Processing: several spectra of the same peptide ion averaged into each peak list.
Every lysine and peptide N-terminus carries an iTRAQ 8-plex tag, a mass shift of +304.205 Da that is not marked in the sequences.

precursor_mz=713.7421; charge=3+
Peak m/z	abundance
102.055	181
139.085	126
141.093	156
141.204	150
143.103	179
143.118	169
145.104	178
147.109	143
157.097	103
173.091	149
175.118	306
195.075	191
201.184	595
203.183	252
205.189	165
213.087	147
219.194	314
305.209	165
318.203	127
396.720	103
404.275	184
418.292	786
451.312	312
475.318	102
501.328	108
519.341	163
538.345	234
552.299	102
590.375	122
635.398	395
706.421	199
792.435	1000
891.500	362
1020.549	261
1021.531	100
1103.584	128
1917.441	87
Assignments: {"102.055": "imm. E", "173.091": "internal TA", "305.209": "cleaved tag", "318.203": "y3++", "418.292": "b1", "451.312": "y1", "501.328": "b2-H2O", "519.341": "b2", "538.345": "y2", "590.375": "b3", "635.398": "y3", "792.435": "b5", "891.500": "b6", "1020.549": "b7", "1103.584": "b8-H2O"}
First choice: ITASDVETAAGIAPSK (99%)
PTMs: only the fixed ones | Calculated monoisotopic mass: 2138.2044 Da | Share of listed intensity explained: 53% | Backbone bonds with an ion: 9 of 15 | Source protein: Dihydrolipoyllysine-residue acetyltransferase component 4 of pyruvate dehydrogenase complex, chloroplastic (LTA2, Q9SQI8) | Protein positions: 215-230 | Protein's organism: Arabidopsis thaliana | Stretches of unproven order: S4-D5, T8-A13

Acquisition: The sample was obtained from Arabidopsis thaliana. Acquired with HCD fragmentation.